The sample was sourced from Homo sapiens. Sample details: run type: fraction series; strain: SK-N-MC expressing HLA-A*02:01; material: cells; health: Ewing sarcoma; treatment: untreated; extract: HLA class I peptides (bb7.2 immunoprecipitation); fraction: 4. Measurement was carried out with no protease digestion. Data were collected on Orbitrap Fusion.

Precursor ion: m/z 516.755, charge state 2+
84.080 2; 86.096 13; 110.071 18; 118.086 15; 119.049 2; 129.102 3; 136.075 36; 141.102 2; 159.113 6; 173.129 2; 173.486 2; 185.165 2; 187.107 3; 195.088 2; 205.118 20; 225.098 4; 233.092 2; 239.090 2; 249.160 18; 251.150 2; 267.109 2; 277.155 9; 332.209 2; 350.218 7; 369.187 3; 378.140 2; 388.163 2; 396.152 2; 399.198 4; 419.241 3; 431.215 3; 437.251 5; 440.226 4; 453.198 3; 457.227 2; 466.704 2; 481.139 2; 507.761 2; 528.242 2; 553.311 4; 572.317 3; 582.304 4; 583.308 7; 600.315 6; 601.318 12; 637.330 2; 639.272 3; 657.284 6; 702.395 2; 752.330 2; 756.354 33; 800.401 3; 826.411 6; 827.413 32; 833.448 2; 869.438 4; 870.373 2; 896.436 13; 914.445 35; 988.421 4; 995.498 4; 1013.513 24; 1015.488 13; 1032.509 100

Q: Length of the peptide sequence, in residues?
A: 9 residues in total.

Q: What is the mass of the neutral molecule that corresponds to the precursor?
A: Subtract 1.00728 from the m/z and multiply the result by 2: 1031.495 Da.

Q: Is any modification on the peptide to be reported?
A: No modifications to list.

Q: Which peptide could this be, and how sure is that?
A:
1) YLVEEHGSV	99%

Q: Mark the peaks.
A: 86.096 is Imm-L/I, 110.071 is Imm-H, 118.086 is y1, 136.075 is Imm-Y, 187.107 is y2-H2O, 205.118 is y2, 249.160 is a2, 277.155 is b2, 378.140 is internal-EEH-H2O, 396.152 is internal-EEH, 399.198 is y4, 528.242 is y5, 639.272 is y6-H2O, 657.284 is y6, 756.354 is y7, 869.438 is y8

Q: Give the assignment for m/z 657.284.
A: m/z 657.284 = y6; the last 6 residues (EEHGSV), charge 1+.

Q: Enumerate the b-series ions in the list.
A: b2.